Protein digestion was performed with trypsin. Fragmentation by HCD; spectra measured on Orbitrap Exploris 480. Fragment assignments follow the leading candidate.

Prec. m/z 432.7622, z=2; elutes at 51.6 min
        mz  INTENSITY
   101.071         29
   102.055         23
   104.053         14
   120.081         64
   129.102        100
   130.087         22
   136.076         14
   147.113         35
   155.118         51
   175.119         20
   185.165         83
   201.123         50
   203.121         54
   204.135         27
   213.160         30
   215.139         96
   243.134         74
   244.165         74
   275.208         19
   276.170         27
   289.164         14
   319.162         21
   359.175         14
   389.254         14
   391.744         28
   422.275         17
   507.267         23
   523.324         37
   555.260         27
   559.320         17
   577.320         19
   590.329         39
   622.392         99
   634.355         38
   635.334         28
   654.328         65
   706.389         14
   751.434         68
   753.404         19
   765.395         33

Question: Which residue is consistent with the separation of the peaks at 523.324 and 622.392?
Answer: The observed gap, 99.068, agrees with the residue mass of valine (V), 99.068.

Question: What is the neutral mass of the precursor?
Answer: Evaluating 2 × (m/z − 1.00728) gives 863.510 Da.

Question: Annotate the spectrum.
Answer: imm. E 102.055, imm. F 120.081, y1-H2O+ 129.102, y1-NH3+ 130.087, y1+ 147.113, a2+ 215.139, b2+ 243.134, y2+ 275.208, y3+ 422.275, y4+ 523.324, y5+ 622.392, y6+ 751.434

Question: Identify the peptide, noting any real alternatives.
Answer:
1. LEVTFKK (near certain, 99%)

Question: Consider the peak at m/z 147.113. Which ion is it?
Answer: m/z 147.113 = y1+; the last residue (K), charge 1+.

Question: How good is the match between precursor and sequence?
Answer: m/z calculated: 432.7631. Resulting error: -2.1 ppm.

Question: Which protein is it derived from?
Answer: Cell surface protein (BILFYP9_03248, A0A6N2WDJ3, Bacteroides intestinalis), residues 286 to 292; the same sequence is also encoded elsewhere (other genes: 6).

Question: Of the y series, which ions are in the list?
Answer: y1, y2, y3, y4, y5 and y6.